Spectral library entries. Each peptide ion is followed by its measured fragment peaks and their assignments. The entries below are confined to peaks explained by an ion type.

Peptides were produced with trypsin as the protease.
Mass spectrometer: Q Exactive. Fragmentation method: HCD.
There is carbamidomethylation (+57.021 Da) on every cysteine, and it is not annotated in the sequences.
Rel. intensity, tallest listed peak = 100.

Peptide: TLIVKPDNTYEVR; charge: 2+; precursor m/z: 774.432
136.076 31 immonium Y
175.119 24 y1
185.165 10 int. IV-CO
187.144 41 a2
197.129 12 b2-H2O
201.124 20 int. EV-CO
213.160 7 int. IV
215.139 82 b2
228.171 13 int. VK
229.118 12 int. EV
274.187 11 y2
328.224 28 b3
561.282 7 y9++
781.385 27 y6
993.464 100 y8
1121.559 25 y9
1220.627 19 y10
Conf.: 0.90

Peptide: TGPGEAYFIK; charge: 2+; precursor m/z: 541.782
84.045 11 immonium E-H2O
84.082 21 immonium K-NH3
86.097 94 immonium L/I
102.056 10 immonium E
120.081 100 immonium F
127.087 17 int. GP-CO
129.103 38 y1-H2O
130.087 20 y1-NH3
131.082 12 a2
136.076 48 immonium Y
147.113 30 y1
155.082 19 int. GP
159.077 11 b2
235.108 9 int. AY
260.197 12 y2
284.125 8 int. PGE
355.162 7 int. PGEA
462.746 14 y8++
570.329 7 y4
641.366 7 y5
827.432 22 y7
Conf.: 0.99